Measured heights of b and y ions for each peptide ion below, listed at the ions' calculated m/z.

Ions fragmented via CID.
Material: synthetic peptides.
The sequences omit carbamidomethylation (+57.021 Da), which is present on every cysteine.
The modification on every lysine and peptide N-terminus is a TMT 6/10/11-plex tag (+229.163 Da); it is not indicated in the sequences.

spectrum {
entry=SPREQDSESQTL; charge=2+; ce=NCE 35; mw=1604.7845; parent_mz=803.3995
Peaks
317.202 | 120 = b1
414.255 | 80 = b2
448.240 | 10 = y4
471.746 | 999 = b6++
515.262 | 100 = b7++
570.356 | 90 = b3
579.783 | 509 = b8++
623.299 | 120 = b9++
664.315 | 110 = y6
687.328 | 649 = b10++
699.399 | 90 = b4
737.852 | 460 = b11++
779.342 | 40 = y7
827.457 | 50 = b5
907.400 | 20 = y8
942.484 | 519 = b6
1029.516 | 40 = b7
1158.559 | 130 = b8
1192.544 | 10 = y10
1245.591 | 70 = b9
1289.597 | 200 = y11
1373.649 | 80 = b10
}

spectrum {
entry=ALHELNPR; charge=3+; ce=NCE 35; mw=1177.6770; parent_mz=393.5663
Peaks
175.119 | 80 = y1
272.172 | 270 = y2
276.179 | 999 = b3++
301.207 | 70 = b1
340.700 | 989 = b4++
383.204 | 240 = y6++
386.215 | 340 = y3
397.242 | 50 = b5++
414.291 | 839 = b2
439.746 | 20 = y7++
454.264 | 210 = b6++
499.299 | 789 = y4
502.790 | 30 = b7++
551.350 | 290 = b3
628.341 | 679 = y5
680.393 | 30 = b4
}

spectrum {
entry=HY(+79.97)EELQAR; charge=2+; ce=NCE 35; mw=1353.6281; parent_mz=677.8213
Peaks
244.153 | 10 = y4++
246.156 | 150 = y2
367.229 | 250 = b1
373.196 | 10 = y6++
374.215 | 260 = y3
434.676 | 190 = b4++
487.299 | 939 = y4
491.218 | 220 = b5++
555.247 | 370 = b6++
590.766 | 370 = b7++
610.259 | 190 = b2
616.341 | 549 = y5
739.301 | 490 = b3
745.384 | 130 = y6
868.344 | 999 = b4
981.428 | 509 = b5
988.414 | 480 = y7
1109.487 | 599 = b6
1180.524 | 549 = b7
}